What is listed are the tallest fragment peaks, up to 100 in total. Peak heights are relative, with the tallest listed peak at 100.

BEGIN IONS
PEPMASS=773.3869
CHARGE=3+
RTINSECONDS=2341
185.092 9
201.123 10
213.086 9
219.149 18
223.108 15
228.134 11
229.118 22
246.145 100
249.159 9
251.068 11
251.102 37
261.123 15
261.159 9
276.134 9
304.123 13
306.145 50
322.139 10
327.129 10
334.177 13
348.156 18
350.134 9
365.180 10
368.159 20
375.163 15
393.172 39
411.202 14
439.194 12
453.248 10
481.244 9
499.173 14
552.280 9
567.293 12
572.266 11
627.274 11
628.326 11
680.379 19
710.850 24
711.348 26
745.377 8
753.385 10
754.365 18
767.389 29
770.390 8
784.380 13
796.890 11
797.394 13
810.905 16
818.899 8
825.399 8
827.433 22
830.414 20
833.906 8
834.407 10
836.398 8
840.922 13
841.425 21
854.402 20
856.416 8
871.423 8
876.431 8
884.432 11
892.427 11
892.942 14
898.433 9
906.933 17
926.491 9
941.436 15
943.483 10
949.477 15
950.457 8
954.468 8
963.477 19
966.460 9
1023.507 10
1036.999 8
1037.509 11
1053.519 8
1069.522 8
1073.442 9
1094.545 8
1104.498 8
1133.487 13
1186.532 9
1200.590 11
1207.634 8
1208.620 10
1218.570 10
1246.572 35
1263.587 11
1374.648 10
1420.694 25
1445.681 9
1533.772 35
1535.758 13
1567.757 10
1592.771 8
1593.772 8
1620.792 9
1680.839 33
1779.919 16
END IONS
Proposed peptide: AAYSPDNGDKNIKAFGYIFVQ
Match probability: 99%
Theoretical neutral mass: 2317.1379 Da
Precursor mass error: +0.4 ppm
Matched intensity: 40%
Bonds covered: 11 of 20
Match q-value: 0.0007
Protein: Fibrinogen C-terminal domain-containing protein (PMEA_00017682, A0AAU9X4E8)
Position in protein: 258-278
Observed mass: 2317.139 Da
Stretches of unproven order: A1-Y3, P5-N11, V20-Q21
Peaks accounted for: 228.134 [y2-H2O] | 229.118 [y2-NH3] | 246.145 [y2] | 276.134 [internal AFG] | 306.145 [b3] | 322.139 [internal AYS] | 327.129 [internal PDN] | 334.177 [internal GYI] | 348.156 [internal YSP] | 365.180 [a4] | 368.159 [internal FGY] | 375.163 [b4-H2O] | 393.172 [b4] | 439.194 [internal AFGY] | 481.244 [internal FGYI] | 627.274 [internal PDNGDK] | 767.389 [p-H2O³⁺] | 796.890 [b15²⁺] | 797.394 [b15²⁺ M+1] | 825.399 [b16²⁺] | 856.416 [y7-NH3] | 906.933 [b17²⁺] | 954.468 [b18-H2O²⁺] | 963.477 [b18²⁺] | 1036.999 [b19²⁺] | 1037.509 [b19²⁺ M+1] | 1133.487 [b11] | 1218.570 [a12] | 1246.572 [b12] | 1374.648 [b13] | 1445.681 [b14] | 1592.771 [b15] | 1593.772 [b15 M+1]

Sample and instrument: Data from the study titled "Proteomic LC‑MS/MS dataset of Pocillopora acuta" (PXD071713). Organism of origin: Pocillopora acuta. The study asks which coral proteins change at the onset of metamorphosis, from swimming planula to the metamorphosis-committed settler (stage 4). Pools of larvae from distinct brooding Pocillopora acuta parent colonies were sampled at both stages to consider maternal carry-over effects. Recorded for this sample: material: whole larvae (pool of 10); time: planula larva. Proteolysis was carried out with trypsin. Tandem mass spectra were obtained on Q Exactive HF by means of HCD fragmentation.